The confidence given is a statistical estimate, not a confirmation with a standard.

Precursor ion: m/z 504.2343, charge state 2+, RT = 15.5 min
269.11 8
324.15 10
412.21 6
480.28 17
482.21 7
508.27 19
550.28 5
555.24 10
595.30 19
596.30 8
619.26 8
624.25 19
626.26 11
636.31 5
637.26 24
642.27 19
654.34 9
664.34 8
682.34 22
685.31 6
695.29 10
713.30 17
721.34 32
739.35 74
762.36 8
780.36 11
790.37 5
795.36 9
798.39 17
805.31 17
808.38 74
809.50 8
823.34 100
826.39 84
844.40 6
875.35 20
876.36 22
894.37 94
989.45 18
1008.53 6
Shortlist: {"LAWHSSGSY": "99%"}
Mods: none; Elemental formula: C46H62N12O14; Calculated mass: 1006.4508 Da; Error: +3.2 ppm; Bond coverage: 8 of 8; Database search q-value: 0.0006; Neutral mass: 1006.454 Da; Specificity: one end was not made by the enzyme; Order taken from the database: none
Assigned peaks:
m/z 269.11: y2+
m/z 637.26: y6+
m/z 823.34: y7+
m/z 894.37: y8+
m/z 508.27: b4+
m/z 595.30: b5+
m/z 682.34: b6+
m/z 739.35: b7+
m/z 826.39: b8+
m/z 876.36: y8-H2O+
m/z 721.34: b7-H2O+
m/z 808.38: b8-H2O+
m/z 480.28: a4+
m/z 654.34: a6+
m/z 798.39: a8+

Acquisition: Species sampled: Phytophthora nicotianae. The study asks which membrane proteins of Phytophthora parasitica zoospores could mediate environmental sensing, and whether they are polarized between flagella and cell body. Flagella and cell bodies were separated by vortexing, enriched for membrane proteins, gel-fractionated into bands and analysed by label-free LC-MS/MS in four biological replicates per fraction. Experimental condition: material: zoospore flagella membrane fraction; time: zoospore stage; medium: V8 liquid medium, then 2% water agar for 7 days, zoospores released in water; extract: membrane-enriched (Mem-PER), SDS-PAGE gel band in-gel tryptic digest. Cleaved with trypsin. Data were collected on timsTOF Pro.